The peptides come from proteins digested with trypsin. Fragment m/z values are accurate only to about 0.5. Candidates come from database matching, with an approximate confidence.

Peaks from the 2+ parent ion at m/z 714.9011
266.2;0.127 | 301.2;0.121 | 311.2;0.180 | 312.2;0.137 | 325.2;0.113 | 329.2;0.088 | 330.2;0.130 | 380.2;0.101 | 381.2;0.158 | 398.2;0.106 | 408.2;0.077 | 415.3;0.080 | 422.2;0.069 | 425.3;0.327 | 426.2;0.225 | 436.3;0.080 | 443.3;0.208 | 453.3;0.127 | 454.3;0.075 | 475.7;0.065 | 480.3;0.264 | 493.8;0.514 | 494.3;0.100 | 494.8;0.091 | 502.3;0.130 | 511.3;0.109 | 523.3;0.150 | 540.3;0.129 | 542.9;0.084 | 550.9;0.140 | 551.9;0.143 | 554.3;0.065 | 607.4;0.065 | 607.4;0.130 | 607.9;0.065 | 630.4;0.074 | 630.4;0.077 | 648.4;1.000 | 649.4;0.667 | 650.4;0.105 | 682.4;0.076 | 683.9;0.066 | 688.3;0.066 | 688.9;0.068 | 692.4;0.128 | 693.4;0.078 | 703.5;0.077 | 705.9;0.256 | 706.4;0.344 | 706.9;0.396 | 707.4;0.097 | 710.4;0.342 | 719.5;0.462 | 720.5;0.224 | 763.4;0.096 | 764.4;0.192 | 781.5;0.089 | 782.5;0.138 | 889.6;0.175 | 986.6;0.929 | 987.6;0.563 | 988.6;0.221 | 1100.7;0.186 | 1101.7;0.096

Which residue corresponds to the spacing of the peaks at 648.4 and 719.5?
The distance between the peaks is 71.1, which fits the residue mass of alanine (A), 71.0.

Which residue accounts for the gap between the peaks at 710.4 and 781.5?
Subtraction gives 71.1, which matches the residue mass of alanine (A) (71.0).

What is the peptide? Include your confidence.
GGTLNPGLAPAPVHK
Confidence in the match: 0.99

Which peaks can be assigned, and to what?
266.2 (y2-H2O), 301.2 (a4), 311.2 (b4-H2O), 329.2 (b4), 415.3 (a5), 425.3 (b5-H2O), 443.3 (b5), 480.3 (y4), 493.8 (y10^2), 523.3 (b6-NH3), 540.3 (b6), 550.9 (y11^2), 607.4 (y12^2), 630.4 (y6-H2O), 648.4 (y6), 682.4 (a8), 692.4 (b8-H2O), 705.9 (precursor-H2O^2), 710.4 (b8), 719.5 (y7), 720.5 (y7+i), 763.4 (b9-H2O), 764.4 (b9-NH3), 781.5 (b9), 889.6 (y9), 986.6 (y10), 987.6 (y10+i), 1100.7 (y11), 1101.7 (y11+i)

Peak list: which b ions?
b4, b5, b6, b8 and b9.

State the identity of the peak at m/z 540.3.
The peak at m/z 540.3 is assigned to b6, which represents the first 6 residues (GGTLNP), charge 1+.